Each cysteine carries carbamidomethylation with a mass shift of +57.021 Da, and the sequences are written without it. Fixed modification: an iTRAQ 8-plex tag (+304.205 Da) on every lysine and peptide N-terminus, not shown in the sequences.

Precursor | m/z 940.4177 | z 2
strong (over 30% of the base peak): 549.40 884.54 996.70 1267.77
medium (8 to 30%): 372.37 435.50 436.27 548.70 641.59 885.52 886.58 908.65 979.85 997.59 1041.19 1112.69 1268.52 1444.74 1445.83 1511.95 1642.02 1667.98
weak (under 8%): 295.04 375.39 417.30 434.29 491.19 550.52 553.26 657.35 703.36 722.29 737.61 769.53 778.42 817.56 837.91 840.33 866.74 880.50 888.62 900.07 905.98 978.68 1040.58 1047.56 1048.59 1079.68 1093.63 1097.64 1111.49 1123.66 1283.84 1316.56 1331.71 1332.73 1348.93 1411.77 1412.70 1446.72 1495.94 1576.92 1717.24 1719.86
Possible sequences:
  EDGYDGVTSTDNM(ox)R - 90%
Share of listed intensity explained: 50%
Backbone bonds with an ion: 6 of 13
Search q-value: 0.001
Precursor neutral mass: 1878.821 Da
Order not shown by the fragments: G3-Y4, G6-V7, T8-D11, N12-R14
Identified fragments: 884.54 -> b5; 549.40 -> b2; 996.70 -> y9; 1445.83 -> b11+i; 1444.74 -> b11; 885.52 -> b5+i; 997.59 -> y9+i; 436.27 -> y3; 1093.63 -> y10-H2O; 722.29 -> y6-NH3; 1331.71 -> y12; 434.29 -> b1; 978.68 -> y9-H2O; 1040.58 -> b7; 769.53 -> b4; 1123.66 -> b8-H2O; 550.52 -> b2+i; 1111.49 -> y10; 840.33 -> y7; 657.35 -> y12-H2O^2

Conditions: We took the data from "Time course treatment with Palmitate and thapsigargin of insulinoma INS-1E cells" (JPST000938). The sample comes from Rattus rattus. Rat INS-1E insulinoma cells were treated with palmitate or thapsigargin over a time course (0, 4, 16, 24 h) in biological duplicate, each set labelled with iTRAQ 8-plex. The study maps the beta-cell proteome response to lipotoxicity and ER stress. Experimental condition: material: INS-1E insulinoma cells; strain: INS-1E. The proteins had been digested by trypsin. Data were collected with CID fragmentation on LTQ Orbitrap Velos. Low-resolution MS/MS; allow 0.5 m/z on fragment masses.